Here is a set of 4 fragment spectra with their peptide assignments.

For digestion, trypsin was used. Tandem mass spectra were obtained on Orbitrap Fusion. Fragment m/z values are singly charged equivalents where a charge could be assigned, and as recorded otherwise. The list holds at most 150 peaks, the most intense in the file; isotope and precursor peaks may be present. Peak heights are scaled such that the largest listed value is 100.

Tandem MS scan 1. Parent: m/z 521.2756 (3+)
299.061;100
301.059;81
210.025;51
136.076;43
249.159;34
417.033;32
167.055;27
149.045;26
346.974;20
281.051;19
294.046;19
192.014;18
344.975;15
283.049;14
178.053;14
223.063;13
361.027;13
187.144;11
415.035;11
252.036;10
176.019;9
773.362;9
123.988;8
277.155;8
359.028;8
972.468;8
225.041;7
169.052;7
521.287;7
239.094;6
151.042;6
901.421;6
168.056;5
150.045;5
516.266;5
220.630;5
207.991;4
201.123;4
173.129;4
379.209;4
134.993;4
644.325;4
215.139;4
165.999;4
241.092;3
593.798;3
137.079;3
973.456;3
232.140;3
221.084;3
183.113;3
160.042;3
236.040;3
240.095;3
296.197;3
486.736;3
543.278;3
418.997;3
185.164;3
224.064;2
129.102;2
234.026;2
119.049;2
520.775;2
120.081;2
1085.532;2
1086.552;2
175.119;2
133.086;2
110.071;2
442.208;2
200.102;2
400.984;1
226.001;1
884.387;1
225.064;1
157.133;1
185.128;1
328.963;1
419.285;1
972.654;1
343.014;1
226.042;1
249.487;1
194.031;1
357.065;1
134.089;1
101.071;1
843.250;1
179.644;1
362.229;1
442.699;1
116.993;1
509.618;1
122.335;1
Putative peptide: YIVTLAQEQHFGR (very high, 99%)
Modified residues: none | Formula: C71H108N20O20 | Precursor mass error: +0.1 ppm | Matched intensity: 19% | Order not fixed by the main ion series: Y1-I2
Peak annotations: 101.071 [imm Q] | 110.071 [imm H] | 120.081 [imm F] | 136.076 [imm Y] | 137.079 [imm Y M+1] | 175.119 [y(1)] | 232.140 [y(2)] | 249.159 [a(2)] | 277.155 [b(2)] | 379.209 [y(3)] | 442.208 [y(7)-18^2] | 442.699 [y(7)-17^2] | 486.736 [y(8)^2] | 516.266 [y(4)] | 543.278 [y(9)^2] | 593.798 [y(10)^2] | 644.325 [y(5)] | 773.362 [y(6)] | 884.387 [y(7)-17] | 901.421 [y(7)] | 972.468 [y(8)] | 1085.532 [y(9)]

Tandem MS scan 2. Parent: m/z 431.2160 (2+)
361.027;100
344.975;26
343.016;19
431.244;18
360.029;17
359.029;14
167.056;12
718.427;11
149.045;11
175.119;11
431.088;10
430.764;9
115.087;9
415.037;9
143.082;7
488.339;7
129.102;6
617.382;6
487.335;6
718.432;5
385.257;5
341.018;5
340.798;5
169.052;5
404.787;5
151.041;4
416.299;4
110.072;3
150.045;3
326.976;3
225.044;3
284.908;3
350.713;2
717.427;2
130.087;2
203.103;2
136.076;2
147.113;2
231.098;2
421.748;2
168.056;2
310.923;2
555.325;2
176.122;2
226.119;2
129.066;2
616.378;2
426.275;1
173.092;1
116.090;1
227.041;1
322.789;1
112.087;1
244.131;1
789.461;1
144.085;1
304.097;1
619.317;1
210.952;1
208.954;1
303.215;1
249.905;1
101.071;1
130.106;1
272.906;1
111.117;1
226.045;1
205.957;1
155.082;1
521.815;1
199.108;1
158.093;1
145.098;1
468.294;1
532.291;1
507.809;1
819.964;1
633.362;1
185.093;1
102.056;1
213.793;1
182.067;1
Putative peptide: AGNSM(ox)PLR (high, 90%)
Modified residues: oxidation on M5 | Formula: C34H60N12O12S | Precursor mass error: +0.0 ppm | Matched intensity: 6% | Order not fixed by the main ion series: A1-G2, P6-L7
Peak annotations: 101.071 [a(2)] | 112.087 [imm R-17] | 129.066 [b(2)] | 158.093 [y(1)-17] | 175.119 [y(1)] | 176.122 [y(1) M+1] | 385.257 [y(3)] | 468.294 [y(4)-64] | 532.291 [y(4)] | 555.325 [y(5)-64] | 619.317 [y(5)]

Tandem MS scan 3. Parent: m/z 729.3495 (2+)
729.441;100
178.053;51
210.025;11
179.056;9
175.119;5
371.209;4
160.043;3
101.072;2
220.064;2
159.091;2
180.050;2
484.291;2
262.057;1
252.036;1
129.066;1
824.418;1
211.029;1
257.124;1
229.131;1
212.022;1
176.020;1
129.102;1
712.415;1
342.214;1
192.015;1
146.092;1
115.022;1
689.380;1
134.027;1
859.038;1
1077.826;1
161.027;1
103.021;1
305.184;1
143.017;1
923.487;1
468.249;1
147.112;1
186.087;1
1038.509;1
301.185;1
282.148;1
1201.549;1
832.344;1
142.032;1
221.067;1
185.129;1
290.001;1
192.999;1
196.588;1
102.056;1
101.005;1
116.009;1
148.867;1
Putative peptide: AGQYDVNLEYSAK (high, 90%)
Modified residues: none | Formula: C64H96N16O23 | Precursor mass error: +0.7 ppm | Matched intensity: 5% | Order not fixed by the main ion series: A1-G2, N7-E9, S11-A12
Peak annotations: 101.072 [a(2)] | 102.056 [imm E] | 129.066 [b(2)] | 129.102 [y(1)-18] | 147.112 [y(1)] | 229.131 [a(3)] | 257.124 [b(3)] | 305.184 [y(3)] | 468.249 [y(4)] | 824.418 [y(7)] | 923.487 [y(8)] | 1038.509 [y(9)]

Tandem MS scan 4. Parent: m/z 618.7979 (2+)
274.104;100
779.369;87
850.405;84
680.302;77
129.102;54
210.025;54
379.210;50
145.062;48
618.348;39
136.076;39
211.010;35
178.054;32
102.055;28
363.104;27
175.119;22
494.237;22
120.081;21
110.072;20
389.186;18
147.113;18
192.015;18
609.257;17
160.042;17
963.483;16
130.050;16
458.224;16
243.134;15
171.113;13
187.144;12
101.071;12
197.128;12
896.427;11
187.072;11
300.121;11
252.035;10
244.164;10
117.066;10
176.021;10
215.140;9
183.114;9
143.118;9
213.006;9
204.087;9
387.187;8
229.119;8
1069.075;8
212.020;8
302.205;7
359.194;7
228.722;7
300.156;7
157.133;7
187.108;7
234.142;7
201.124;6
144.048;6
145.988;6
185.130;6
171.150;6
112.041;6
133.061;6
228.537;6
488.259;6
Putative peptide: SGELAVADDFGR (very high, 99%)
Modified residues: none | Formula: C52H81N15O20 | Precursor mass error: +2.4 ppm | Matched intensity: 53% | Order not fixed by the main ion series: S1-G2, F10-G11
Peak annotations: 102.055 [imm E] | 117.066 [a(2)] | 120.081 [imm F] | 143.118 [int. AV-28] | 145.062 [b(2)] | 157.133 [int. LA-28] | 171.113 [int. AV] | 175.119 [y(1)] | 185.130 [int. LA] | 187.072 [int. GE] | 215.140 [int. EL-28] | 243.134 [int. EL] | 274.104 [b(3)] | 300.156 [int. GEL] | 359.194 [a(4)] | 379.210 [y(3)] | 387.187 [b(4)] | 458.224 [b(5)] | 494.237 [y(4)] | 609.257 [y(5)] | 680.302 [y(6)] | 779.369 [y(7)] | 850.405 [y(8)] | 963.483 [y(9)]